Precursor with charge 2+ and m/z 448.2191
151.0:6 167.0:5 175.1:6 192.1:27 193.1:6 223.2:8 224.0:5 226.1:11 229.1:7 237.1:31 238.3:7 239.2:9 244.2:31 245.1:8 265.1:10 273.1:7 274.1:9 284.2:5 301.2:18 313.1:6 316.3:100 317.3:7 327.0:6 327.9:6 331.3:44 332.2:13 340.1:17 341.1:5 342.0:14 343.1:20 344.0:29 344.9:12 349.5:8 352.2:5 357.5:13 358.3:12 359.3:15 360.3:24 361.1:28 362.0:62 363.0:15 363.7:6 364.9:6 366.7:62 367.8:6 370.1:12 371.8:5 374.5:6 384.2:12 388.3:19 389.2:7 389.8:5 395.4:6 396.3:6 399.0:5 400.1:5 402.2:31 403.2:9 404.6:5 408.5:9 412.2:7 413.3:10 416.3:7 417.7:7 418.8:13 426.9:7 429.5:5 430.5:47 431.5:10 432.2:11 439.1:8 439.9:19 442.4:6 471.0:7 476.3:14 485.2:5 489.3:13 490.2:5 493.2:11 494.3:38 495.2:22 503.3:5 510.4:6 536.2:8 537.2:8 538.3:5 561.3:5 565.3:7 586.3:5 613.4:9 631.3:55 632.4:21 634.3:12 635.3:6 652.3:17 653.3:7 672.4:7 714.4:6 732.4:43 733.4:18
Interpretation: YTHYSPK
ID confidence: 0.95
Mods: none
Formula: C42H58N10O12
Error: +0.1 ppm
Bonds covered: 5 of 6
Neutral mass: 894.424 Da
Stretches of unproven order: P6-K7
Marked peaks: 226.1 [y2-H2O+]; 237.1 [a2+]; 244.2 [y2+]; 265.1 [b2+]; 316.3 [y5++]; 331.3 [y3+]; 366.7 [y6++]; 384.2 [b3-H2O+]; 402.2 [b3+]; 403.2 [b3+ M+1]; 476.3 [y4-H2O+]; 494.3 [y4+]; 565.3 [b4+]; 631.3 [y5+]; 632.4 [y5+ M+1]; 634.3 [b5-H2O+]; 635.3 [b5-H2O+ M+1]; 652.3 [b5+]; 653.3 [b5+ M+1]; 714.4 [y6-H2O+]; 732.4 [y6+]; 733.4 [y6+ M+1]

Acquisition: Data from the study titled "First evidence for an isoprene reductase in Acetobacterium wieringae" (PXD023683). Recorded for this sample: organism: enrichment culture (Acetobacterium wieringae and Comamonas sp.); material: cells; medium: H2/bicarbonate minimal medium; treatment: no isoprene; time: 10 days. The protein sample was treated with trypsin for digestion. Instrument = Orbitrap Fusion Lumos; fragmentation = HCD. Fragment masses are of low resolution, good to about 0.5 m/z.